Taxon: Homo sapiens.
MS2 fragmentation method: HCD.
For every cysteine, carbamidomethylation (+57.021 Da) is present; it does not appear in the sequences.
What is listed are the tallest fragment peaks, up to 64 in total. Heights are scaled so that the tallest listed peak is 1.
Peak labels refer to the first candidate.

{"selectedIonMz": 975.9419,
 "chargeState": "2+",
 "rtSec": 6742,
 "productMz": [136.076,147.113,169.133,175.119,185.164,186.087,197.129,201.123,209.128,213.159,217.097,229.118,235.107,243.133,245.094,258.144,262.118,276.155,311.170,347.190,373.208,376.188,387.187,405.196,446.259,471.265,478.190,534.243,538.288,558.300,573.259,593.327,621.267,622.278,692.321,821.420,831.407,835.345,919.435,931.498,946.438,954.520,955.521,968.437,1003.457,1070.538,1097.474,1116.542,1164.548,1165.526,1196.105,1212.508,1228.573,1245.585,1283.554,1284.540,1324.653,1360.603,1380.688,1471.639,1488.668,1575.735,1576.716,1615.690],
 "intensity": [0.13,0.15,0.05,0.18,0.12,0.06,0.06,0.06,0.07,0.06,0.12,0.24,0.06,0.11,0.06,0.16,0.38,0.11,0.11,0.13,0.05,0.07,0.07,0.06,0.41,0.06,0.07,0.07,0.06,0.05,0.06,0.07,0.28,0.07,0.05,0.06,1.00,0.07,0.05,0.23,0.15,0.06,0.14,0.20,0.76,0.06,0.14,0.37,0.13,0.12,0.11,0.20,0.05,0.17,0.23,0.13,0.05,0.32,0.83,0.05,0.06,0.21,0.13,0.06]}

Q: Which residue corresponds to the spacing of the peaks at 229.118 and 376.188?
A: The observed gap, 147.070, agrees with the residue mass of phenylalanine (F), 147.068.

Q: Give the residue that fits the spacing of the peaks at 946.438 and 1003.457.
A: It works out to 57.019, which fits glycine (G) (residue mass 57.021).

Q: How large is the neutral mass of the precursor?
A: First m/z − 1.00728, then × 2: 1949.869 Da.

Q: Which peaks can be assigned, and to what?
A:
147.113  y1
276.155  y2
405.196  y3
534.243  y4
621.267  y5
831.407  y7
946.438  y8
1003.457  y9
1116.542  y10
1245.585  y11
1360.603  y12
1488.668  y13
229.118  b2
376.188  b3
835.345  b7
258.144  y2-H2O
387.187  y3-H2O
1471.639  y13-NH3
201.123  a2
217.097  internal FS-H2O
235.107  internal FS
243.133  internal EL
478.190  internal DFSQ

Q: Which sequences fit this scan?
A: LDFSQDELGDPLSEEEK
Confidence in the match: high

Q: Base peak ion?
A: m/z 831.407 = y7; the last 7 residues (PLSEEEK), charge 1+.

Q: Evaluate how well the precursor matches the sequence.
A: The error is -2.5 ppm relative to the theoretical m/z of 975.9444.

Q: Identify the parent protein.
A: Protein HIRA (HIRA, P54198), residues 355 to 371.

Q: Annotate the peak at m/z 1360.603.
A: m/z: 1360.603 | Ion: y12 | Description: the last 12 residues (DELGDPLSEEEK), charge 1+